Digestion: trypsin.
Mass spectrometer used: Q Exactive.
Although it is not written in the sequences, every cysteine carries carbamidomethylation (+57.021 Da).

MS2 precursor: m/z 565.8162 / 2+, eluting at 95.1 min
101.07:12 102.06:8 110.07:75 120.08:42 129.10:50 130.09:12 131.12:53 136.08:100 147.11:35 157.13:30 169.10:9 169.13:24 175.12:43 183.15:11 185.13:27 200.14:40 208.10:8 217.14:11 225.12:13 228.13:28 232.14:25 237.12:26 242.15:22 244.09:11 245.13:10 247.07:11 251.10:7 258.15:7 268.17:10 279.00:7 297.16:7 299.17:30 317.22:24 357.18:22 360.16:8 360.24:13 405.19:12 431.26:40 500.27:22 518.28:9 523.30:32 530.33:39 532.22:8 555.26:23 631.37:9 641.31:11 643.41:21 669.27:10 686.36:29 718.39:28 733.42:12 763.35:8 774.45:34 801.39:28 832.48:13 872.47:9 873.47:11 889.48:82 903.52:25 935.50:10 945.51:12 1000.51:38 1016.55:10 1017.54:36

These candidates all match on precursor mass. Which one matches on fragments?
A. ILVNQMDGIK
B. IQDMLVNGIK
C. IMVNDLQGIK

Answer: B

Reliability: confident, 99%
Explained peaks:
Q immonium	101.07
y1-H2O	129.10
y1-NH3	130.09
y1	147.11
b2-NH3	225.12
b2	242.15
y3	317.22
b3	357.18
int. DML	360.16
y4	431.26
y9-H2O++	500.27
y5	530.33
y6	643.41
y7	774.45
y8-NH3	872.47
y8	889.48
y9-NH3	1000.51
y9	1017.54